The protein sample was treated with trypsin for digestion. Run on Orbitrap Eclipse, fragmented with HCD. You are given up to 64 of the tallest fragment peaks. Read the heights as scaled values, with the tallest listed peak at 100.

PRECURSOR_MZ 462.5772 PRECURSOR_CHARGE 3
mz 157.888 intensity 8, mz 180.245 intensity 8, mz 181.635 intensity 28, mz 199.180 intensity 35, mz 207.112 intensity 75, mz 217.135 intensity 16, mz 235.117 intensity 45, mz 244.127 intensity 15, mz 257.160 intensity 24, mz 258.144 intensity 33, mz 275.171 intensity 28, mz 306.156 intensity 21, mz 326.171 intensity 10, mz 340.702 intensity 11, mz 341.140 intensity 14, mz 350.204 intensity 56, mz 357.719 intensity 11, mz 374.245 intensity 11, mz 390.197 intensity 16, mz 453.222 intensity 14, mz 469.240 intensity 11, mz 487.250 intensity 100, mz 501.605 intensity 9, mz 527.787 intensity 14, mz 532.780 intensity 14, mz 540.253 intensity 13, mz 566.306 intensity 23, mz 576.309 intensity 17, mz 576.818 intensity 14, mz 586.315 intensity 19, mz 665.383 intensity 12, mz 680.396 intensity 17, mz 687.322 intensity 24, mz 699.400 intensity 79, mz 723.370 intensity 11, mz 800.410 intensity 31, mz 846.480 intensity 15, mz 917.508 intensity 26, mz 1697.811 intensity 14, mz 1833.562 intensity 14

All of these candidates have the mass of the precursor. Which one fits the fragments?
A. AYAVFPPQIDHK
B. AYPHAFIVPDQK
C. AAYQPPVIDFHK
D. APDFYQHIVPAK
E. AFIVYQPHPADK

Option B: AYPHAFIVPDQK. b and y ions matched: 1 for A, 15 for B, 0 for C, 0 for D and 0 for E.

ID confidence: 0.99
Marked peaks:
* 487.250 = y4
* 699.400 = y6
* 207.112 = a2
* 350.204 = y6++
* 235.117 = b4++
* 258.144 = y2-NH3
* 800.410 = b7
* 275.171 = y2
* 917.508 = y8
* 687.322 = b6
* 257.160 = y2-H2O
* 566.306 = int. PHAFI
* 306.156 = int. PHA
* 586.315 = y5
* 576.309 = y10++
* 390.197 = y3
* 244.127 = y4++
* 846.480 = y7
* 453.222 = int. PHAF
* 527.787 = y9++
* 540.253 = b5
* 469.240 = y4-H2O